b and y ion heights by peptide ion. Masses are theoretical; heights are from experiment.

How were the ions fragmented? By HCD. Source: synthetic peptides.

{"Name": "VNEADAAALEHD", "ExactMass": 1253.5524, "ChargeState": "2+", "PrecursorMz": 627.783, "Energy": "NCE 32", "peak_list": [[214.119,100,"b2"],[271.104,97,"y2"],[343.161,34,"b3"],[400.146,38,"y3"],[513.230,39,"y4"],[584.267,55,"y5"],[655.305,60,"y6"],[726.342,53,"y7"],[841.369,87,"y8"],[912.406,91,"y9"],[1041.448,34,"y10"]]}

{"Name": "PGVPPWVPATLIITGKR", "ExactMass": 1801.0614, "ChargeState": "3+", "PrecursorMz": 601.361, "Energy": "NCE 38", "peak_list": [[155.081,74,"b2"],[175.119,74,"y1"],[254.150,44,"b3"],[351.203,17,"b4"],[360.235,16,"y3"],[448.255,13,"b5"],[461.283,57,"y4"],[535.340,10,"y10(2+)"],[574.367,59,"y5"],[634.335,33,"b6"],[687.451,58,"y6"],[733.403,37,"b7"],[774.967,25,"y14(2+)"],[800.535,17,"y7"],[901.583,36,"y8"],[1069.673,100,"y10"]]}

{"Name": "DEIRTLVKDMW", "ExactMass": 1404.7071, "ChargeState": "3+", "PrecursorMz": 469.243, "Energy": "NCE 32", "peak_list": [[205.097,100,"y1"],[245.077,49,"b2"],[336.138,17,"y2"],[514.262,19,"b4"],[524.784,29,"y8(2+)"],[535.796,54,"b9(2+)"],[579.260,45,"y4"],[581.326,87,"y9(2+)"],[601.316,21,"b10(2+)"],[615.310,46,"b5"],[728.394,38,"b6"],[955.557,18,"b8"]]}

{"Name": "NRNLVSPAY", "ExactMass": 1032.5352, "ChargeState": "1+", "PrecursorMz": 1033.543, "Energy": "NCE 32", "peak_list": [[271.151,85,"b2"],[350.171,92,"y3"],[385.194,38,"b3"],[437.203,100,"y4"],[498.278,50,"b4"],[597.347,84,"b5"],[649.356,33,"y6"],[684.379,89,"b6"],[852.469,65,"b8"]]}

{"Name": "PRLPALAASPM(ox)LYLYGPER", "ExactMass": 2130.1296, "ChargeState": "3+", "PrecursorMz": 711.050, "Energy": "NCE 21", "peak_list": [[175.119,2,"y1"],[360.232,10,"b7(2+)"],[395.750,20,"b8(2+)"],[401.214,6,"y3"],[439.266,15,"b9(2+)"],[458.236,27,"y4"],[535.335,3,"b5"],[561.310,12,"b11(2+)"],[617.852,25,"b12(2+)"],[621.299,32,"y5"],[627.813,100,"y10(2+)"],[648.419,5,"b6"],[671.329,18,"y11(2+)"],[699.384,31,"b13(2+)"],[706.848,20,"y12(2+)"],[719.456,8,"b7"],[734.383,22,"y6"],[755.926,27,"b14(2+)"],[790.493,13,"b8"],[837.458,16,"b15(2+)"],[865.969,5,"b16(2+)"],[877.525,38,"b9"],[897.446,19,"y7"],[1010.531,7,"y8"],[1157.566,4,"y9"],[1254.619,19,"y10"],[1341.651,5,"y11"]]}

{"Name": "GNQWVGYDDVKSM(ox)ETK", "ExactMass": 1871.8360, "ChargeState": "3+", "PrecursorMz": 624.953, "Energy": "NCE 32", "peak_list": [[147.113,10,"y1"],[172.072,24,"b2"],[248.160,23,"y2"],[300.130,23,"b3"],[370.186,4,"y6(2+)"],[377.203,2,"y3"],[419.721,13,"y7(2+)"],[477.234,7,"y8(2+)"],[486.210,9,"b4"],[524.238,4,"y4"],[534.747,13,"y9(2+)"],[585.278,3,"b5"],[611.271,26,"y5"],[616.279,16,"y10(2+)"],[644.790,100,"y11(2+)"],[694.324,63,"y12(2+)"],[739.365,19,"y6"],[787.364,16,"y13(2+)"],[838.434,10,"y7"],[851.393,1,"y14(2+)"],[953.461,7,"y8"],[1068.488,12,"y9"],[1231.551,2,"y10"],[1288.573,15,"y11"],[1387.641,2,"y12"]]}

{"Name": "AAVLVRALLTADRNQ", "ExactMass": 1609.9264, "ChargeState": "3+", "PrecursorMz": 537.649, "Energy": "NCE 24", "peak_list": [[143.081,27,"b2"],[147.076,4,"y1"],[242.150,29,"b3"],[302.146,4,"y5(2+)"],[305.705,2,"b6(2+)"],[341.224,6,"b7(2+)"],[352.670,17,"y6(2+)"],[355.234,8,"b4"],[397.766,10,"b8(2+)"],[409.212,5,"y7(2+)"],[417.220,3,"y3"],[454.302,11,"b5"],[454.308,11,"b9(2+)"],[504.832,5,"b10(2+)"],[532.247,16,"y4"],[579.323,8,"y10(2+)"],[603.284,28,"y5"],[610.404,2,"b6"],[628.857,51,"y11(2+)"],[675.914,1,"b13(2+)"],[681.441,14,"b7"],[685.399,100,"y12(2+)"],[704.332,47,"y6"],[732.936,4,"b14(2+)"],[734.933,84,"y13(2+)"],[770.452,11,"y14(2+)"],[794.525,21,"b8"],[817.416,17,"y7"],[907.609,13,"b9"],[1001.537,1,"y9"],[1008.656,1,"b10"]]}